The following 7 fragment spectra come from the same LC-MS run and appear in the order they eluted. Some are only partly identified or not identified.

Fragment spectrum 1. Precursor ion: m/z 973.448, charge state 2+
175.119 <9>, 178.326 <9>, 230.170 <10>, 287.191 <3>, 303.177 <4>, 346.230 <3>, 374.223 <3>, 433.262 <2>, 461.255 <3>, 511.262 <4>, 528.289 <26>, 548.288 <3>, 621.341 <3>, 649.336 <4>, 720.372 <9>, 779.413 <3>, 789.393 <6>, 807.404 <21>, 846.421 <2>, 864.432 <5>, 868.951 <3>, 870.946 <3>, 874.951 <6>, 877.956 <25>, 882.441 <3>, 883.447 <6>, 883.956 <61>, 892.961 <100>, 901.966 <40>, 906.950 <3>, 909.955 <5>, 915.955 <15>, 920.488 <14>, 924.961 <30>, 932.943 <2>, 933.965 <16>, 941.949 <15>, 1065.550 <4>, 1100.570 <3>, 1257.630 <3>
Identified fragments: 175.12 = y1 | 230.17 = tag ion | 287.19 = b1 | 303.18 = y2 | 346.23 = a2 | 374.22 = b2 | 433.26 = a3 | 461.26 = b3 | 511.26 = y4-NH3 | 528.29 = y4 | 548.29 = b4 | 621.34 = a5 | 649.34 = b5 | 720.37 = b6 | 779.41 = a7 | 789.39 = b7-H2O | 807.40 = b7 | 920.49 = b8 | 1100.57 = b10-CH4SO
Putative IDs:
1. [TMT6plex]-GSSSTASLPM[Oxidation]SS[Phospho]PQQR	85%
2. [TMT6plex]-GSSSTASLPM[Oxidation]S[Phospho]SPQQR	15%
Formula: C72[13C]4H130N22[15N]O32PS
Calculated mass: 1944.8815 Da
Protein match: Popeye domain-containing protein 1 (Popdc1, Q9ES83)

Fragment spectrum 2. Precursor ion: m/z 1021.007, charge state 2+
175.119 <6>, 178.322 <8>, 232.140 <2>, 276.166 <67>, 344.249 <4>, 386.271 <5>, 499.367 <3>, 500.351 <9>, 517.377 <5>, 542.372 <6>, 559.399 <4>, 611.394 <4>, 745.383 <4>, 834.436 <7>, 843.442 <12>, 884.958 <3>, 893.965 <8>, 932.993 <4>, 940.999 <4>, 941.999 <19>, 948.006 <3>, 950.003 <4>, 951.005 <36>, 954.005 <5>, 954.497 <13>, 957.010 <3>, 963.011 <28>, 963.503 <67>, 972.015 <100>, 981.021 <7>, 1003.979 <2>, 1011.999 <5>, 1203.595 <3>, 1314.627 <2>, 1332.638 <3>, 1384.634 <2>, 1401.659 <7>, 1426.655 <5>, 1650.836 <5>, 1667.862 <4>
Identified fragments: 175.12 = y1 | 276.17 = y2 | 386.27 = b1 | 542.37 = b2 | 611.39 = b3-H3PO4 | 745.38 = y7 | 834.44 = b14-H3PO4++ | 884.96 = b15-H3PO4++ | 954.50 = y9-H2O | 972.02 = precursor-H3PO4++ | 1012.00 = precursor-H2O++ | 1203.60 = y12 | 1314.63 = y13-H2O | 1332.64 = y13 | 1401.66 = y14-H3PO4 | 1667.86 = b14-H3PO4
Putative IDs:
1. [TMT6plex]-RRS[Phospho]ESSGNLPSVADTR	98%
Formula: C76[13C]4H139N27[15N]O32P
Calculated mass: 2039.9952 Da
Protein match: A-kinase anchor protein 1, mitochondrial (Akap1, O08715)

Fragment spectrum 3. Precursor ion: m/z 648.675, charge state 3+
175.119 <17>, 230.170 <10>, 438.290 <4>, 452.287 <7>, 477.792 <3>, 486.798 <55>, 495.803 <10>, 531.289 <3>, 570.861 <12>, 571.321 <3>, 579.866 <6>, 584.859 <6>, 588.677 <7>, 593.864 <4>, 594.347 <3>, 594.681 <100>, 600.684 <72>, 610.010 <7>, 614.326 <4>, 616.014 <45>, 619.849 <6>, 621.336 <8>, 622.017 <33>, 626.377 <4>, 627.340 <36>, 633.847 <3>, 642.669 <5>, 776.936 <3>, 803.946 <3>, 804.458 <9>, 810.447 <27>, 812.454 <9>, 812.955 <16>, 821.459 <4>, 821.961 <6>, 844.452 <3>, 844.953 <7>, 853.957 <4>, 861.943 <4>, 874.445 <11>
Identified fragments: 175.12 = y1 | 230.17 = tag ion | 452.29 = b4++ | 486.80 = b5-H3PO4++ | 531.29 = y4 | 584.86 = b7-H3PO4++ | 614.33 = y5-CH4SO | 616.01 = precursor-H3PO4+++ | 627.34 = precursor-CH4SO+++ | 633.85 = b7++ | 642.67 = precursor-H2O+++ | 810.45 = y7-CH4SO | 874.45 = y7
Putative IDs:
1. [TMT6plex]-SQTK[TMT6plex]S[Phospho]PVM[Oxidation]LQDR	90%
Formula: C73[13C]8H141N20[15N]2O28PS
Calculated mass: 1942.9953 Da
Protein match: Transforming, acidic coiled-coil containing protein 2 (Tacc2, E9Q8T1)

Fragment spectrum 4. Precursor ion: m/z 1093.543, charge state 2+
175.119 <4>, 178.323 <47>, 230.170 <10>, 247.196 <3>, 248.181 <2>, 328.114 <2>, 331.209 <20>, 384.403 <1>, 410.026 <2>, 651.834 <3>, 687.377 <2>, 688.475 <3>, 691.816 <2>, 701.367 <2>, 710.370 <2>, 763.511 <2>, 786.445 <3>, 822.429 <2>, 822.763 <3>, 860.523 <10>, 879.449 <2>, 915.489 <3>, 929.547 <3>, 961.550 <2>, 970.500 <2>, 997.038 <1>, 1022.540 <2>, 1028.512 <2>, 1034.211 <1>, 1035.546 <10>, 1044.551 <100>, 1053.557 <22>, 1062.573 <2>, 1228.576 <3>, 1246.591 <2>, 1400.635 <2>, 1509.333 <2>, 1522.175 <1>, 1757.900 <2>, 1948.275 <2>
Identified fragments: 175.12 = y1 | 230.17 = tag ion | 331.21 = y3 | 651.83 = b8-H3PO4++ | 687.38 = y6 | 688.48 = b2 | 691.82 = b8-H2O++ | 701.37 = b9-H3PO4++ | 786.45 = y7 | 860.52 = b4 | 879.45 = b12-H3PO4++ | 915.49 = y8 | 929.55 = b5-H3PO4 | 1228.58 = y11-H3PO4 | 1400.64 = b8 | 1757.90 = b12-H3PO4
Putative IDs:
1. [TMT6plex]-TK[TMT6plex]GDS[Phospho]DEEVIQDGVR	95%
Formula: C82[13C]8H151N22[15N]2O36P
Calculated mass: 2185.0670 Da

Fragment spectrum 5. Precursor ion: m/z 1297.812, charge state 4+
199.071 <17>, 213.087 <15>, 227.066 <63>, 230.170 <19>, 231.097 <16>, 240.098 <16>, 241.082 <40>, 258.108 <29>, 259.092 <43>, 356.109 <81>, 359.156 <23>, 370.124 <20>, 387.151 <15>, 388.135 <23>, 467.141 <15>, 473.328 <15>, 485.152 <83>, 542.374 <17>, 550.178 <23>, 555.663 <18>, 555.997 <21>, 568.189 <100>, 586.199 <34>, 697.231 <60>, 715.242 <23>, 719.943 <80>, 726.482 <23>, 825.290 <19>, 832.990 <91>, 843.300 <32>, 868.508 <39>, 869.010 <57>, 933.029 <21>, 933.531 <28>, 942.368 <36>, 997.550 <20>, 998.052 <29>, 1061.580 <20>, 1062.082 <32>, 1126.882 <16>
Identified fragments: 213.09 = b2-CH4SO | 230.17 = tag ion | 359.16 = int TEQ | 370.12 = int EEE-H2O | 387.15 = int EEQ | 388.14 = int EEE | 473.33 = y2 | 542.37 = y5++ | 555.66 = y10+++ | 556.00 = y10+++ 13C | 586.20 = b5-CH4SO | 719.94 = y8++ | 726.48 = y4 | 832.99 = y10++ | 868.51 = y11++ | 869.01 = y11++ 13C | 933.03 = y12++ | 933.53 = y12++ 13C | 997.55 = y13++ | 998.05 = y13++ 13C | 1061.58 = y14++ | 1062.08 = y14++ 13C
Putative IDs:
1. [Acetyl]-M[Oxidation]SDEETEQVEEQY[Phospho]EEEEEAQEEEVQEEAPEPEEK[TMT6plex]PRPK[TMT6plex]	40%
2. [Acetyl]-M[Oxidation]S[Phospho]DEETEQVEEQYEEEEEAQEEEVQEEAPEPEEK[TMT6plex]PRPK[TMT6plex]	10%
3. [Acetyl]-M[Oxidation]SDEET[Phospho]EQVEEQYEEEEEAQEEEVQEEAPEPEEK[TMT6plex]PRPK[TMT6plex]	10%

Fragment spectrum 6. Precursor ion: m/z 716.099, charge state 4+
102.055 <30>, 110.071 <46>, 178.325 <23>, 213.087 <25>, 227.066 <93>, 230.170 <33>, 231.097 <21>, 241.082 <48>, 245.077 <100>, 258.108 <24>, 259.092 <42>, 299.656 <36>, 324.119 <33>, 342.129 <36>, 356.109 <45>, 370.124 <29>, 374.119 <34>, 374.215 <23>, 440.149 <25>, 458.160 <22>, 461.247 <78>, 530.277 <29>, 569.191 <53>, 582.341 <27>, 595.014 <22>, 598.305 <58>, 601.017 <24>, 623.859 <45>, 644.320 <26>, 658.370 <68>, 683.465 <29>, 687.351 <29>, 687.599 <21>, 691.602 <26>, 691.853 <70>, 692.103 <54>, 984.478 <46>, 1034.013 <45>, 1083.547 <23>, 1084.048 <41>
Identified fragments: 102.06 = imm E | 110.07 = imm H | 230.17 = tag ion | 299.66 = y6++ | 356.11 = int EDE-H2O | 374.12 = int EDE | 374.22 = y4 | 461.25 = y5 | 530.28 = b3 | 598.31 = y6 | 644.32 = b4 | 691.60 = precursor-H3PO4++++ | 691.85 = precursor-H3PO4++++ 13C | 692.10 = precursor-H3PO4++++ 13C2 | 984.48 = b16-H3PO4++ | 1034.01 = b17-H3PO4++ | 1083.55 = b18-H3PO4++ | 1084.05 = b18-H3PO4++ 13C
Putative IDs:
1. [TMT6plex]-QGDNIS[Phospho]DDEDEVRVALVVHSGAAR	90%
Formula: C112[13C]4H191N35[15N]O46P
Calculated mass: 2860.3555 Da

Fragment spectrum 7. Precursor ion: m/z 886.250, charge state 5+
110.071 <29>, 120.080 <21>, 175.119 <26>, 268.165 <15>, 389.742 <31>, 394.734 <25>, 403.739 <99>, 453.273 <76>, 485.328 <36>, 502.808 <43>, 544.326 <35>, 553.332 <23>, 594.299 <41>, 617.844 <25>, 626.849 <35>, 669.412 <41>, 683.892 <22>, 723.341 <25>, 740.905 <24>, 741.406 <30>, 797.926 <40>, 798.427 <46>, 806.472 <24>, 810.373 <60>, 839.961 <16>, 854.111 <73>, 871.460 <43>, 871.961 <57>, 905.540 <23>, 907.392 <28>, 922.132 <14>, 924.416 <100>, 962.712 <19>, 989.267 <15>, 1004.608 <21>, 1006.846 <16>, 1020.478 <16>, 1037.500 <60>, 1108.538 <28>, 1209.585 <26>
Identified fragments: 110.07 = imm H | 120.08 = imm F | 175.12 = y1 | 394.73 = b6-H2O++ | 403.74 = b6++ | 453.27 = b7++ | 485.33 = b3 | 502.81 = b8++ | 544.33 = b9-H2O++ | 553.33 = b9++ | 594.30 = y5 | 617.84 = b10-H2O++ | 626.85 = b10++ | 669.41 = b5 | 723.34 = y6 | 740.91 = b12++ | 741.41 = b12++ 13C | 797.93 = b13++ | 798.43 = b13++ 13C | 806.47 = b6 | 810.37 = y7 | 871.46 = b14++ | 871.96 = b14++ 13C | 905.54 = b7 | 907.39 = y8-NH3 | 924.42 = y8 | 1004.61 = b8 | 1020.48 = y9-NH3 | 1037.50 = y9 | 1108.54 = y10 | 1209.59 = y11
Putative IDs:
1. [TMT6plex]-AALPSHVVTM[Oxidation]LDNFPTNLHPM[Oxidation]SQLSAAITALNSESNFAR	90%
Formula: C190[13C]4H309N52[15N]O61S2
Calculated mass: 4426.2252 Da
Protein match: Citrate synthase, mitochondrial (Cs, Q9CZU6)

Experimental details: This one is from Mus musculus. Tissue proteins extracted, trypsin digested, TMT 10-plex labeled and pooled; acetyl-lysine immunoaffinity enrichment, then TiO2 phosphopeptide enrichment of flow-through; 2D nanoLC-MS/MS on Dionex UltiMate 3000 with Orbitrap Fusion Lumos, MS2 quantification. The sample: strain: C57BL/6J; material: quadriceps muscle; extract: TiO2 phosphopeptide enrichment (acetyl-lysine flow-through); sex: male; mixed groups: young, aged, aged + Corylin, pooled reference. Cleavage enzyme: trypsin. Analysis was carried out on Orbitrap Fusion Lumos.